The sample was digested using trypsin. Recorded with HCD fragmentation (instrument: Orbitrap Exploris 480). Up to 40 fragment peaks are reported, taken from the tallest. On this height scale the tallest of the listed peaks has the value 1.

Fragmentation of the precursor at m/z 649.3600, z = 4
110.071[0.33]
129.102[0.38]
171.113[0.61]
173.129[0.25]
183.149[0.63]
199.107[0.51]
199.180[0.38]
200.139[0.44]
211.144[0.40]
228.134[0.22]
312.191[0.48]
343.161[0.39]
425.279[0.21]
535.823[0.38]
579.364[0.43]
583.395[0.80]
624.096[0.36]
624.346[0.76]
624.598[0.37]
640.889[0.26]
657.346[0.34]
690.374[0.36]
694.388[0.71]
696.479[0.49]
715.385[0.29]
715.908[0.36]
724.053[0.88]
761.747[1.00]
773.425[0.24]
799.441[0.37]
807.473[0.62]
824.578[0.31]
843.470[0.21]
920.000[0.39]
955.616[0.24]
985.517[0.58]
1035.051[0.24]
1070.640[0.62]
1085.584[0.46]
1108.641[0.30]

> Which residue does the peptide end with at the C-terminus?
Lysine, written K.

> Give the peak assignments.
110.071 -> immonium H, 129.102 -> y(1)-H2O+, 171.113 -> a(2)+, 183.149 -> int PI-CO, 199.107 -> b(2)+, 200.139 -> y(3)-NH3++, 211.144 -> int PI, 312.191 -> b(3)+, 425.279 -> b(4)+, 579.364 -> y(4)+, 624.096 -> y(22)++++, 624.346 -> y(22)++++ M+1, 624.598 -> y(22)++++ M+2, 657.346 -> y(17)+++, 690.374 -> y(18)+++, 694.388 -> y(5)+, 715.908 -> y(12)++, 724.053 -> y(19)+++, 761.747 -> y(20)+++, 773.425 -> y(13)++, 799.441 -> y(21)+++, 807.473 -> y(6)+, 920.000 -> y(16)++, 985.517 -> y(17)++, 1035.051 -> y(18)++, 1085.584 -> y(19)++, 1108.641 -> y(9)+

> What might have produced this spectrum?
TPIITVMGHVDHGKTSLLDYIRK
Conf.: 99%
Further peaks fit a co-eluting peptide: NIDMKIPLVVR, charge 2, m/z 649.39; its peaks: 228.134 -> b(2)+, 343.161 -> b(3)+, 583.395 -> y(5)+, 696.479 -> y(6)+, 715.385 -> b(6)+, 955.616 -> y(8)+, 1070.640 -> y(9)+